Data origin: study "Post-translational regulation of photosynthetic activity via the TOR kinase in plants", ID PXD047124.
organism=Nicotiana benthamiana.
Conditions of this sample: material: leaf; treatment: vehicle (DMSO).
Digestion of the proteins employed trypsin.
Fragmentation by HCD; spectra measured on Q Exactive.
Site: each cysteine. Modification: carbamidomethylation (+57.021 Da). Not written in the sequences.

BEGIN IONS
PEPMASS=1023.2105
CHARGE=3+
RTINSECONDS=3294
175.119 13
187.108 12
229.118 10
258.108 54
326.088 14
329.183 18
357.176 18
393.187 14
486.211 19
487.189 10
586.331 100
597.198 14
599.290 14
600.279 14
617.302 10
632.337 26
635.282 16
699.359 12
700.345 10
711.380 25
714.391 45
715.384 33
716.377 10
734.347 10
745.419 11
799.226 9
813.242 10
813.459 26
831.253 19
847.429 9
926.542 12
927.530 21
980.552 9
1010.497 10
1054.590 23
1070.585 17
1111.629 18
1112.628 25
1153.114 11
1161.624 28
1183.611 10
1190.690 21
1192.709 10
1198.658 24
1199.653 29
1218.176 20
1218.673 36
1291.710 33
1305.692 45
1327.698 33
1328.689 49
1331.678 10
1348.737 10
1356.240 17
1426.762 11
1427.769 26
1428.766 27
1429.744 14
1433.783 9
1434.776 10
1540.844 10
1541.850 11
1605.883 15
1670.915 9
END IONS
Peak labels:
ion	m/z
y(5)+	635.282
y(6)+ +V	734.347
y(7)+ +L	847.429
y(8)+ +Y	1010.497
y(11)+ +PVV	1305.692
y(12)+ +K	1433.783
y(14)+ +TA	1605.883
y(17)++ +QLL	980.552
y(20)++ +NTF	1161.624
y(21)++ +L	1218.176
y(22)++ +F	1291.710
y(23)++ +E	1356.240
b(3)+ +AAD	258.108
b(4)+ +V	357.176
b(5)+ +E	486.211
y(20)-NH3++	1153.114
b(12)-H2O+	1331.678
a(4)+	329.183
y(21)++ 13C	1218.673
y(12)+ 13C	1434.776
Candidates:
  AADVEFLNTFQLLTAKPVVYLVNMNEK: confident, 99%
Theoretical neutral mass: 3066.6100 Da | Explained intensity: 32% | Cleavages seen: 13 of 26 | Protein match: Obg-like ATPase 1 (LOC104248933, A0A1U7YXY2) | Residues: 208-234